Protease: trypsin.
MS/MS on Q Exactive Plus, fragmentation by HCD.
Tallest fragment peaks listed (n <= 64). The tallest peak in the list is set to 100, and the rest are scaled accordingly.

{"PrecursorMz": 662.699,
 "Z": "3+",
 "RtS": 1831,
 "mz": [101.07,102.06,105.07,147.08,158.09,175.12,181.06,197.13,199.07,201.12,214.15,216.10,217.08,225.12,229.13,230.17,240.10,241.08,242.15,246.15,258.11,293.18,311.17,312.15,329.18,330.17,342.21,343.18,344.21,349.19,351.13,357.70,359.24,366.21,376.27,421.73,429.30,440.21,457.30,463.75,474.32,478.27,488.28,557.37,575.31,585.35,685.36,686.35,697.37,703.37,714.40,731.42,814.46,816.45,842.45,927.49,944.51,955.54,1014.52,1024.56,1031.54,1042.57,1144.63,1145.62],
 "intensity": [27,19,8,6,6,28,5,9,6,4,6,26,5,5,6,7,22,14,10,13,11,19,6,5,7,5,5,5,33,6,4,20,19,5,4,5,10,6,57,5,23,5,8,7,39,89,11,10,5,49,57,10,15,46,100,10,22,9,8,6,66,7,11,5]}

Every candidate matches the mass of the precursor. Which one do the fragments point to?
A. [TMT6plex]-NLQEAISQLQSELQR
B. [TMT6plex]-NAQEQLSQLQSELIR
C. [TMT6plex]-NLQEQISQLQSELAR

Option C, [TMT6plex]-NLQEQISQLQSELAR. Count the b and y ions that match: 5 for A, 2 for B and 17 for C.

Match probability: 99%
Ion assignments: {"immonium Q": 101.07, "immonium E": 102.06, "y(1)-NH3": 158.09, "y(1)": 175.12, "int. SE-H2O": 199.07, "int. IS": 201.12, "int. LQ-CO": 214.15, "int. SQ": 216.10, "int. SE": 217.08, "y(2)-NH3": 229.13, "intact tag": 230.17, "int. QE-H2O": 240.10, "int. LQ": 242.15, "y(2)": 246.15, "int. QE": 258.11, "int. QIS-H2O": 311.17, "int. SEL-H2O": 312.15, "int. QIS": 329.18, "int. SEL": 330.17, "y(3)-NH3": 342.21, "y(6)-H2O++": 343.18, "b(1)": 344.21, "y(3)": 359.24, "a(2)": 429.30, "b(2)": 457.30, "y(8)-H2O++": 463.75, "y(4)": 488.28, "y(5)": 575.31, "b(3)": 585.35, "y(6)-H2O": 685.36, "b(4)-NH3": 697.37, "y(6)": 703.37, "b(4)": 714.40, "a(5)": 814.46, "y(7)": 816.45, "b(5)": 842.45, "y(8)-NH3": 927.49, "y(8)": 944.51, "b(6)": 955.54, "y(9)-NH3": 1014.52, "b(7)-H2O": 1024.56, "y(9)": 1031.54, "b(7)": 1042.57, "y(10)": 1144.63}